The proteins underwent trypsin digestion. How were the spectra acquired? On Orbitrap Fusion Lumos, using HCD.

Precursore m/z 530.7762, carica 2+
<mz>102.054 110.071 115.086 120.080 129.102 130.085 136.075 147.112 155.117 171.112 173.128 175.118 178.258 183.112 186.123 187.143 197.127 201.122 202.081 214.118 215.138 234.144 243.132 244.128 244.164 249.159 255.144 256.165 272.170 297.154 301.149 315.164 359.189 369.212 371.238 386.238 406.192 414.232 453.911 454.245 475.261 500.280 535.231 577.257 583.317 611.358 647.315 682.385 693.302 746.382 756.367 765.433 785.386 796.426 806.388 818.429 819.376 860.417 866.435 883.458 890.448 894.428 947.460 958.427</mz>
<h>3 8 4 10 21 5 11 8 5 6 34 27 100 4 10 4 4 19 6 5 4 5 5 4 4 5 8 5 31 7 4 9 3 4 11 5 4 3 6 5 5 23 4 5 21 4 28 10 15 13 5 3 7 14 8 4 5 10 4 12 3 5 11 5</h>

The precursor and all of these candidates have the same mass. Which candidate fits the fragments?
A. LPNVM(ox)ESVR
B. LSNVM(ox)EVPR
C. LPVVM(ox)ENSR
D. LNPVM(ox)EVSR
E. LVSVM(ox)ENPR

Answer: B

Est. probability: 0.99
Fragment matches: 102.054 (immonium E), 173.128 (a2), 175.118 (y1), 183.112 (b2-H2O), 201.122 (b2), 255.144 (y2-NH3), 272.170 (y2), 297.154 (b3-H2O), 301.149 (SNV internal), 315.164 (b3), 371.238 (y3), 386.238 (a4), 414.232 (b4), 500.280 (y4), 583.317 (y5-CH4SO), 647.315 (y5), 682.385 (y6-CH4SO), 746.382 (y6), 796.426 (y7-CH4SO), 860.417 (y7), 883.458 (y8-CH4SO), 947.460 (y8)